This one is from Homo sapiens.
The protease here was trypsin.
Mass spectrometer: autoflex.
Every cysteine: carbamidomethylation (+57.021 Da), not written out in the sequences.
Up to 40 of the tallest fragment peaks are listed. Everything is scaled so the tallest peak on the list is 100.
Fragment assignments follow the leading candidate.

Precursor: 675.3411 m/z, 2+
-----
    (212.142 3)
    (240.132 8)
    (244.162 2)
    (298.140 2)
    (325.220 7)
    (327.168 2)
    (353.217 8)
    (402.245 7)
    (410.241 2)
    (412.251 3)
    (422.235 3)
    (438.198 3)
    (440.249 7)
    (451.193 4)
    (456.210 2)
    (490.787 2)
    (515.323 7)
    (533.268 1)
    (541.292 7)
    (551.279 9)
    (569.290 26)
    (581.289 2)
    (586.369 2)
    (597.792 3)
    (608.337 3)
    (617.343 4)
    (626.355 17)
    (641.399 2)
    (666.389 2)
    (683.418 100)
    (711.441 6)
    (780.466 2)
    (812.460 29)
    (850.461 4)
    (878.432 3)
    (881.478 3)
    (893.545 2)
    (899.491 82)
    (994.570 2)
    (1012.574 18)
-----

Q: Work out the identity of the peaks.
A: y3 +QVR at 402.245, y4 +I at 515.323, y5 +A at 586.369, y6 +P at 683.418, y7 +E at 812.460, y8 +S at 899.491, y9 +L at 1012.574, b4 at 451.193, y6-17 at 666.389, y8-18 at 881.478, y9-18 at 994.570, b3-98 at 240.132, b4-98 at 353.217, b5-98 at 440.249, b6-98 at 569.290, b9-98 at 850.461, precursor-98^2+ at 626.355, EPA internal at 298.140, PAIQ internal at 410.241, AIQV internal at 412.251

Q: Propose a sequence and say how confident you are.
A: {"GS[+79.9663]LLSEPAIQVR": "99%"}

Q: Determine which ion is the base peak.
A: The ion y6 accounts for m/z 683.418: the last 6 residues (PAIQVR), charge 1+.

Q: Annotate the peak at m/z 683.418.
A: That's y6 at m/z 683.418, in other words the last 6 residues (PAIQVR), charge 1+.